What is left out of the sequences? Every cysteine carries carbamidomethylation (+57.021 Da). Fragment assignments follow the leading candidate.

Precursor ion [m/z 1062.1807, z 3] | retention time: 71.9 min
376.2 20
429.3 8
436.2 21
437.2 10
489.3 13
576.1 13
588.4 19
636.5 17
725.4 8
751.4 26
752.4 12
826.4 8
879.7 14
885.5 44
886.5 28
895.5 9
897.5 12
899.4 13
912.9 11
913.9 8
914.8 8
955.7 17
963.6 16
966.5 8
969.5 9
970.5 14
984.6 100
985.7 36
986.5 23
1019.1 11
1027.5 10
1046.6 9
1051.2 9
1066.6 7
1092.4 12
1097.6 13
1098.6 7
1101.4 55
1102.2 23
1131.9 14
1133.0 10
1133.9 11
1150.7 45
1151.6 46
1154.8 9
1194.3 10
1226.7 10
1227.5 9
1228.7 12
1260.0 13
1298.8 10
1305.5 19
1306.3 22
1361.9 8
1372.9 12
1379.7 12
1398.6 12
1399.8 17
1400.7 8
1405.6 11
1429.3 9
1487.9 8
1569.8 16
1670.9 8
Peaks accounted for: 376.2 is y(3); 489.3 is y(4); 588.4 is y(5); 1046.6 is y(9); 912.9 is y(17)++; 963.6 is y(18)++; 1027.5 is y(19)++; 1101.4 is y(20)++; 1150.7 is y(21)++; 1305.5 is y(24)++; 429.3 is b(4); 885.5 is b(8); 984.6 is b(9); 1405.6 is b(26)++; 1399.8 is b(13)-H2O; 886.5 is b(8) iso1; 985.7 is b(9) iso1
Likeliest peptide: LDAEFPLVVFQTGSGTQSNM[Oxidation]NTNEVISNR (90%)
Mods: oxidation on M20; Monoisotopic mass: 3183.5143 Da; Backbone bonds with an ion: 11 of 28; Source protein: Fumarate hydratase class II (fumC, U1FE75); Location: 87-115; Taxon: Cutibacterium granulosum; Observed mass: 3183.520 Da; Order taken from the database: L1-E4, P6-V8, G13-M20, N21-E24, S27-R29

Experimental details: Sample source (organism): Cutibacterium granulosum DSM 20700. Proteins were subjected to digestion with trypsin. The instrument in this experiment was Orbitrap Fusion Lumos; ions were fragmented by CID. Fragment m/z values are accurate only to about 0.5.